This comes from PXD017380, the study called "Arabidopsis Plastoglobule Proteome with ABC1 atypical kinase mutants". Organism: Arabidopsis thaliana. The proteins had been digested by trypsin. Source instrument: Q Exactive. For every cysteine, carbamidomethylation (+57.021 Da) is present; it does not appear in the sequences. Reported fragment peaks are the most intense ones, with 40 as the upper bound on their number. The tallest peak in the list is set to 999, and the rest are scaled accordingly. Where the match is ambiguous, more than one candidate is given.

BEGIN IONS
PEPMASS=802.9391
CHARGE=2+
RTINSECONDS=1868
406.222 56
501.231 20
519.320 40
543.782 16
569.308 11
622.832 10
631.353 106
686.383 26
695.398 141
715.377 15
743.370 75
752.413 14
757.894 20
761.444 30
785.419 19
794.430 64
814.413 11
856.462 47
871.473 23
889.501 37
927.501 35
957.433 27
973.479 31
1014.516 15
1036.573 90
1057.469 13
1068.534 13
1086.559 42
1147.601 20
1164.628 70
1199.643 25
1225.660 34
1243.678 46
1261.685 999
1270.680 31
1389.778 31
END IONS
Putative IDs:
#1 TNKPQFQEIIASTK (confidence 99%)
Error: +4.2 ppm; Explained intensity: 85%; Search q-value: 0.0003; Protein match: ATP synthase subunit alpha, chloroplastic (atpA, P56757); Protein's organism: Arabidopsis thaliana; Residues the ladder does not order: S12-K14
Labelled peaks: 519.320 = y5+; 543.782 = b9++; 569.308 = b5+; 622.832 = y11-NH3++; 631.353 = y11++; 686.383 = y12-H2O++; 695.398 = y12++; 743.370 = internal-PQFQEI; 752.413 = y13++; 761.444 = y7+; 794.430 = precursor-NH3++; 889.501 = y8+; 973.479 = b8+; 1036.573 = y9+; 1086.559 = b9+; 1147.601 = y10-NH3+; 1164.628 = y10+; 1199.643 = b10+; 1243.678 = y11-H2O+; 1261.685 = y11+; 1270.680 = b11+; 1389.778 = y12+